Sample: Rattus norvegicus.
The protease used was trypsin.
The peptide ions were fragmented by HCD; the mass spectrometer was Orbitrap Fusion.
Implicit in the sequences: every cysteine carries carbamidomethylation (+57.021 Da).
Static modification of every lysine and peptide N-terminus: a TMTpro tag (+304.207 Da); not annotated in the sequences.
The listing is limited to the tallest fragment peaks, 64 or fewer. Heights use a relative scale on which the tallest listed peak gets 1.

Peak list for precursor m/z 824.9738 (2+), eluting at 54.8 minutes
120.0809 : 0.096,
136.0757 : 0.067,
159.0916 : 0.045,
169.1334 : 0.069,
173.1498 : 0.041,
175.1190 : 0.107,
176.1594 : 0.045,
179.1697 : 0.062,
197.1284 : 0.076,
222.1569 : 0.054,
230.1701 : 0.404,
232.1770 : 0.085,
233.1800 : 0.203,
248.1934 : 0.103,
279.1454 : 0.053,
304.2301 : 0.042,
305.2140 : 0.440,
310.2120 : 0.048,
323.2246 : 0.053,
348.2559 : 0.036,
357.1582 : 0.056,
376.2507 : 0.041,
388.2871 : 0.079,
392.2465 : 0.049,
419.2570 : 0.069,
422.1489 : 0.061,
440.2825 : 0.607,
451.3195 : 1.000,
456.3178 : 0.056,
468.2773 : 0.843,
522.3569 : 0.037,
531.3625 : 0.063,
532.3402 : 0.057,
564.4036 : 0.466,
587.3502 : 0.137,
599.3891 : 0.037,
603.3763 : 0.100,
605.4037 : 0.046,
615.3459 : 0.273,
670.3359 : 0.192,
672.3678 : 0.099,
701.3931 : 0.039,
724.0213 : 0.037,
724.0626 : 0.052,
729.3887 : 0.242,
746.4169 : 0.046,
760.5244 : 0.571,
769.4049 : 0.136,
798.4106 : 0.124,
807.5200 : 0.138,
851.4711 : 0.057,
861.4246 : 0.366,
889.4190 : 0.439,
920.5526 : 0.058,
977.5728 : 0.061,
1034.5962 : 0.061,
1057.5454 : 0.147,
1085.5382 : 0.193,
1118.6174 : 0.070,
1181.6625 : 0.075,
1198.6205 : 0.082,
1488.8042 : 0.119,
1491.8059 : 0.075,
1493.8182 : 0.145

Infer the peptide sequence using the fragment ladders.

The neutral mass of the precursor (m/z 824.9738, 2+) is 1647.933 Da.

y fragments, read from the C-terminus, starting with one water and one proton (19.018):
y1 451.3195: +432.3017 = K(+304.21)
y2 564.4036: +113.0841 = L/I
y4 760.5244: +196.1208 = a gap (could be P + V, in either order)
y5 920.5526: +160.0282 = C(+57.02)
y6 977.5728: +57.0202 = G
y7 1034.5962: +57.0234 = G
y8 1181.6625: +147.0663 = F
What remains between the final y ion and the whole peptide (MH+)? 467.28 = Y with the terminal +304.21

The b series is read from the N-terminus and starts from a proton (1.007):
b1 468.2773: +467.2700 = Y with the terminal +304.21
b2 615.3459: +147.0686 = F
b3 672.3678: +57.0219 = G
b4 729.3887: +57.0209 = G
b5 889.4190: +160.0303 = C(+57.02)
b7 1085.5382: +196.1192 = a gap (could be P + V, in either order)
b8 1198.6205: +113.0823 = L/I
From the last b ion up to MH+ less water: 432.31 = K(+304.21)

That gives YFGGC<196.1192>LK; these steps do not settle the rest. Any L could be I.

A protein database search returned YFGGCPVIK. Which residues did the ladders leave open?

- PV: calculated 196.121, observed 196.1192
Calculated mass 1647.930 Da; observed 1647.933 Da.

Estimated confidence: 99%
Ions assigned:
- imm(F), 120.0809
- imm(Y), 136.0757
- internal PV-CO, 169.1334
- internal PV, 197.1284
- intact tag, 305.2140
- internal PVI, 310.2120
- internal CPV, 357.1582
- internal FGGC, 422.1489
- a1, 440.2825
- y1, 451.3195
- b1, 468.2773
- y2, 564.4036
- a2, 587.3502
- b2, 615.3459
- b3, 672.3678
- a4, 701.3931
- b4, 729.3887
- y4, 760.5244
- a5, 861.4246
- b5, 889.4190
- y5, 920.5526
- y6, 977.5728
- y7, 1034.5962
- a7, 1057.5454
- b7, 1085.5382
- y8, 1181.6625
- b8, 1198.6205